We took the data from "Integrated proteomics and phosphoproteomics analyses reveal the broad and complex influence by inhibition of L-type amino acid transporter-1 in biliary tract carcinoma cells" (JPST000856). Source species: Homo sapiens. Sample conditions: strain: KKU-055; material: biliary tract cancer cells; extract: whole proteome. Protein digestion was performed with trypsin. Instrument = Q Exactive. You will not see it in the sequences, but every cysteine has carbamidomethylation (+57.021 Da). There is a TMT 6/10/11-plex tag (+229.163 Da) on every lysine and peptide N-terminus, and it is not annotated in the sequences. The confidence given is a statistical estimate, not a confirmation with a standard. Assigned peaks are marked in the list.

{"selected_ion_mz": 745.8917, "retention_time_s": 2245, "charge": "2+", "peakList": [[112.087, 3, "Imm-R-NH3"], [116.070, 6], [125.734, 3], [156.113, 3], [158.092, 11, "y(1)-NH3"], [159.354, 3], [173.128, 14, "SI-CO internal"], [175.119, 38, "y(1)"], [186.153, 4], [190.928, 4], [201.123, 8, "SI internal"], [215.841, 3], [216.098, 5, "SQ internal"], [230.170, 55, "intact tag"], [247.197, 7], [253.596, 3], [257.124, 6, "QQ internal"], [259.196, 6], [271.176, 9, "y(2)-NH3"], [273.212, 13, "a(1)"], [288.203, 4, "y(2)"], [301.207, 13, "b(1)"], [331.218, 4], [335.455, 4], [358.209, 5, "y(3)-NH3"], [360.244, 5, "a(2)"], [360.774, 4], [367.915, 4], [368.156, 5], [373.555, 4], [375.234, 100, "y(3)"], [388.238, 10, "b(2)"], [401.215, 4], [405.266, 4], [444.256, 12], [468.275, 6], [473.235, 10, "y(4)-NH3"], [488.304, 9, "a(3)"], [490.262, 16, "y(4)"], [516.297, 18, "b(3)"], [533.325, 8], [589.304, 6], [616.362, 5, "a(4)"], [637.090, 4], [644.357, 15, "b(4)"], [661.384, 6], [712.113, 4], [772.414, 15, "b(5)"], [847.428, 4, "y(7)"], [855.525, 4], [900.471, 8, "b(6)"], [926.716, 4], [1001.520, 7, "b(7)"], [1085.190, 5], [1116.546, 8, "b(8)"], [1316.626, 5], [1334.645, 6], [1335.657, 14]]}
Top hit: ASQQQQTN[Deamidated]SIR (99%)
Modifications: deamidation on N8
Molecular formula: C57[13C]4H104N19[15N]O23
Calculated mass: 1489.7688 Da
Backbone bonds with an ion: 10 of 10
From protein: Nibrin (NBN, O60934)
Location: 446-456
Protein's organism: Homo sapiens
Neutral mass: 1489.769 Da